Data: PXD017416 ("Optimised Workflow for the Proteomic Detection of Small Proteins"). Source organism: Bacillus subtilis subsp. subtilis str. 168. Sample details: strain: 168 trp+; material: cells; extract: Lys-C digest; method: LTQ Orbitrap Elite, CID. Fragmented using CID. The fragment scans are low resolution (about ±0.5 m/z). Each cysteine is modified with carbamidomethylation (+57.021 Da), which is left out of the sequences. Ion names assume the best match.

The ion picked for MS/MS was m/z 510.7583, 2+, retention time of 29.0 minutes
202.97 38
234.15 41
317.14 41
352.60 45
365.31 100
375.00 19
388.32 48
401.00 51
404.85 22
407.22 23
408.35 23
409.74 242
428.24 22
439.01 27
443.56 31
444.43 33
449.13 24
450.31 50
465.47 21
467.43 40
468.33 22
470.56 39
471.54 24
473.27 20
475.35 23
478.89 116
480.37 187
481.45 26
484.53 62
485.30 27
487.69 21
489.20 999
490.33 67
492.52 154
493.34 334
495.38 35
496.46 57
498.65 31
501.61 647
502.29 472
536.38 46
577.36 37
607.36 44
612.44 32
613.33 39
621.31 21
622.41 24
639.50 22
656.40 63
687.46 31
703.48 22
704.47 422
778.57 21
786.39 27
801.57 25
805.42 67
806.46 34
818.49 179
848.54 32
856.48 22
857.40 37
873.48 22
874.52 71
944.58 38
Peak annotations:
y3 +FAK 365.31
y4 +K[Carbamyl] 536.38
y5 +A 607.36
y6 +P 704.47
y7 +N 818.49
y7²⁺ 409.74
b3 +SDN 317.14
b6 +PAK[Carbamyl] 656.40
b8 +FA 874.52
y6-NH3 687.46
b7-NH3 786.39
b8-H2O 856.48
b8-NH3 857.40
p-H2O²⁺ 501.61
ID: SDNPAK[Carbamyl]FAK - highly likely, 85%; else other - less likely, 15%
Monoisotopic mass: 1019.5036 Da; Precursor mass error: -1.5 ppm; Matched intensity: 35%; Source protein: Pyridoxal 5'-phosphate synthase subunit PdxS (pdxS, P37527); Location: 241-249; Protein's organism: Bacillus subtilis; Observed mass: 1019.502 Da; Order taken from the database: S1-D2, F7-A8